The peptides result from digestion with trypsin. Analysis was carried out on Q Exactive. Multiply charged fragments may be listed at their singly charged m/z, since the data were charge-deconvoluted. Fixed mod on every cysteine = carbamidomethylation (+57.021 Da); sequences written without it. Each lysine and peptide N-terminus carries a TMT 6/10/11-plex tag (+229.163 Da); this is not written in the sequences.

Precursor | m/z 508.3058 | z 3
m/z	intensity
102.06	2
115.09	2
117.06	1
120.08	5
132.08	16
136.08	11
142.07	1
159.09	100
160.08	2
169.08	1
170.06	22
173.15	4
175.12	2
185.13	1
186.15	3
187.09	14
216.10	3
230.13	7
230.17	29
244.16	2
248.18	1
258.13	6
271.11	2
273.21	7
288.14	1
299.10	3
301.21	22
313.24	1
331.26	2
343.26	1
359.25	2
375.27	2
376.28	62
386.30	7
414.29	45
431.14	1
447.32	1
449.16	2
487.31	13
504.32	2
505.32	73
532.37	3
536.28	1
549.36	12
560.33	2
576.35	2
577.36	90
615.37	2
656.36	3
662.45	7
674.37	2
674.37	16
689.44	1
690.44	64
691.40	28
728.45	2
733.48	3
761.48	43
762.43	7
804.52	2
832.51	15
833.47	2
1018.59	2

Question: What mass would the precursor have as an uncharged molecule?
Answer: Applying (m/z − 1.00728) × 3 yields 1521.896 Da.

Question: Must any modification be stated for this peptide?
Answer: No, there is none to report.

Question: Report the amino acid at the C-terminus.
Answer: The residue is lysine (K).

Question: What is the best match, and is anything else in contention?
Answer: ALYLAAWEK
Probability: 99%

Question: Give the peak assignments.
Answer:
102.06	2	Imm-E
115.09	2	n/a
117.06	1	n/a
120.08	5	n/a
132.08	16	n/a
136.08	11	Imm-Y
142.07	1	n/a
159.09	100	Imm-W
160.08	2	n/a
169.08	1	n/a
170.06	22	n/a
173.15	4	n/a
175.12	2	n/a
185.13	1	internal LA
186.15	3	n/a
187.09	14	n/a
216.10	3	n/a
230.13	7	internal AW-CO
230.17	29	intact tag
244.16	2	y2-H2O++
248.18	1	n/a
258.13	6	internal AW
271.11	2	n/a
273.21	7	a1
288.14	1	n/a
299.10	3	n/a
301.21	22	b1
313.24	1	n/a
331.26	2	n/a
343.26	1	n/a
359.25	2	y1-NH3
375.27	2	n/a
376.28	62	y1
386.30	7	a2
414.29	45	b2
431.14	1	n/a
447.32	1	n/a
449.16	2	n/a
487.31	13	y2-H2O
504.32	2	n/a
505.32	73	y2
532.37	3	n/a
536.28	1	n/a
549.36	12	a3
560.33	2	n/a
576.35	2	n/a
577.36	90	b3
615.37	2	n/a
656.36	3	n/a
662.45	7	a4
674.37	2	y3-NH3
674.37	16	n/a
689.44	1	n/a
690.44	64	b4
691.40	28	y3
728.45	2	n/a
733.48	3	a5
761.48	43	b5
762.43	7	y4
804.52	2	a6
832.51	15	b6
833.47	2	y5
1018.59	2	b7

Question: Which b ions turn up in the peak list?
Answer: b1, b2, b3, b4, b5, b6 and b7.

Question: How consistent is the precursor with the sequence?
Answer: The theoretical m/z is 508.3060, which gives an error of -0.3 ppm.

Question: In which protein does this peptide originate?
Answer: ABC-type transporter, periplasmic component (H16_A2383, Q0K943), residues 285 to 293.